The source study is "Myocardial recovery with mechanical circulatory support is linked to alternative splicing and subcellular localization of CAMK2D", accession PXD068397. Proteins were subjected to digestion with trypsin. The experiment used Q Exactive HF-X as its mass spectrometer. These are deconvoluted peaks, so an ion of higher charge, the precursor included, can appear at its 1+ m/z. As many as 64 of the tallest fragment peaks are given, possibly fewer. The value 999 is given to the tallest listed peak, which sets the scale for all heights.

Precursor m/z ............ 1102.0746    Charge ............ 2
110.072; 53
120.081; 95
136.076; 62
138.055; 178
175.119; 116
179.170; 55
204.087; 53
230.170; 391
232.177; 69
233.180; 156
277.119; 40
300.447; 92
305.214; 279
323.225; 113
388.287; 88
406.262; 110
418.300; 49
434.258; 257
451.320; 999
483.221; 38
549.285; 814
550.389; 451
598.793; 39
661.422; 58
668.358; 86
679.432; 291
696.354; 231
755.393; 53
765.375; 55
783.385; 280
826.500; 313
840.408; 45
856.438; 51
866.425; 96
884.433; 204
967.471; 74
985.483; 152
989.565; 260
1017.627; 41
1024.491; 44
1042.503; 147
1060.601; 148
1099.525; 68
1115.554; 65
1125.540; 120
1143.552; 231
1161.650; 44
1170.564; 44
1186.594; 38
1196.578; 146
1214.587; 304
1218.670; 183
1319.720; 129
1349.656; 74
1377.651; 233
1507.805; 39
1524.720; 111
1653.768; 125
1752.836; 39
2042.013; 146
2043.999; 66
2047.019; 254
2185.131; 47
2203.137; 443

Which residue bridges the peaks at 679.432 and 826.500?
For a gap of 147.068, the match is phenylalanine (F), with residue mass 147.068.

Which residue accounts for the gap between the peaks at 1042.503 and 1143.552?
That is a gap of 101.049, so it matches threonine (T) (residue mass 101.048).

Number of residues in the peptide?
A total of 14 residues.

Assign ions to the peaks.
imm(F) (120.081) | imm(Y) (136.076) | internal FE (277.119) | cleaved tag (305.214) | a1 (406.262) | b1 (434.258) | y1 (451.320) | internal TAYF (483.221) | b2 (549.285) | y2 (550.389) | y3-18 (661.422) | a3 (668.358) | y3 (679.432) | b3 (696.354) | a4 (755.393) | b4-18 (765.375) | b4 (783.385) | y4 (826.500) | a5 (856.438) | b5-18 (866.425) | b5 (884.433) | b6-18 (967.471) | b6 (985.483) | y5 (989.565) | b7-18 (1024.491) | b7 (1042.503) | y6 (1060.601) | a8 (1115.554) | b8-18 (1125.540) | b8 (1143.552) | y7 (1161.650) | a9 (1186.594) | b9-18 (1196.578) | b9 (1214.587) | y8 (1218.670) | y9 (1319.720) | a10 (1349.656) | b10 (1377.651) | y11 (1507.805) | b11 (1524.720) | b12 (1653.768) | b13 (1752.836) | parent (2203.137)

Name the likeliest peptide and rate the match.
(tmtpro)-EDFSTTGTAYFEVK(tmtpro)
Conf.: confident
Also possible: none

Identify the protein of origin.
Complement C5 (C5, P01031), residues 207 to 220.

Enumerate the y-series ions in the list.
y1, y2, y3, y4, y5, y6, y7, y8, y9 and y11.

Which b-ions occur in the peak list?
b1, b2, b3, b4, b5, b6, b7, b8, b9, b10, b11, b12 and b13.

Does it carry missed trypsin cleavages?
No.